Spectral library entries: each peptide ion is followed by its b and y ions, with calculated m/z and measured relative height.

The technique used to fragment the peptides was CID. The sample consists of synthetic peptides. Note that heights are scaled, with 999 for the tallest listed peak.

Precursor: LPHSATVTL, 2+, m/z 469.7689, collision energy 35
mz=211.14 int=42 [b2]
mz=233.15 int=936 [y2]
mz=332.22 int=63 [y3]
mz=348.20 int=74 [b3]
mz=353.70 int=42 [b7^2]
mz=404.22 int=883 [b8^2]
mz=413.23 int=42 [y8^2]
mz=433.27 int=63 [y4]
mz=435.24 int=21 [b4]
mz=506.27 int=74 [b5]
mz=591.33 int=21 [y6]
mz=607.32 int=137 [b6]
mz=706.39 int=999 [b7]
mz=728.39 int=21 [y7]
mz=807.44 int=778 [b8]
mz=825.45 int=42 [y8]

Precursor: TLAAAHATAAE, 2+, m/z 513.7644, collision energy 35
mz=148.06 int=70 [y1]
mz=215.14 int=240 [b2]
mz=219.10 int=200 [y2]
mz=286.18 int=90 [b3]
mz=290.13 int=120 [y3]
mz=357.21 int=50 [b4]
mz=391.18 int=40 [y4]
mz=404.72 int=110 [b9^2]
mz=406.70 int=110 [y9^2]
mz=428.25 int=30 [b5]
mz=440.24 int=290 [b10^2]
mz=462.22 int=30 [y5]
mz=463.24 int=20 [y10^2]
mz=565.31 int=30 [b6]
mz=599.28 int=50 [y6]
mz=636.35 int=50 [b7]
mz=670.32 int=150 [y7]
mz=737.39 int=330 [b8]
mz=741.35 int=200 [y8]
mz=808.43 int=410 [b9]
mz=812.39 int=999 [y9]
mz=879.47 int=859 [b10]

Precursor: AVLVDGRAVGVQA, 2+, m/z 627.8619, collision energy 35
mz=218.11 int=220 [y2]
mz=284.20 int=90 [b3]
mz=317.18 int=40 [y3]
mz=356.21 int=60 [b7^2]
mz=374.20 int=250 [y4]
mz=383.27 int=70 [b4]
mz=441.26 int=20 [b9^2]
mz=469.77 int=70 [b10^2]
mz=473.27 int=90 [y5]
mz=486.27 int=60 [y10^2]
mz=498.29 int=160 [b5]
mz=519.31 int=280 [b11^2]
mz=542.81 int=150 [y11^2]
mz=544.31 int=50 [y6]
mz=555.31 int=30 [b6]
mz=583.34 int=639 [b12^2]
mz=592.34 int=40 [y12^2]
mz=700.41 int=20 [y7]
mz=711.41 int=70 [b7]
mz=757.43 int=110 [y8]
mz=782.45 int=110 [b8]
mz=872.46 int=240 [y9]
mz=881.52 int=999 [b9]
mz=938.54 int=140 [b10]
mz=971.53 int=110 [y10]
mz=1037.61 int=819 [b11]
mz=1084.61 int=30 [y11]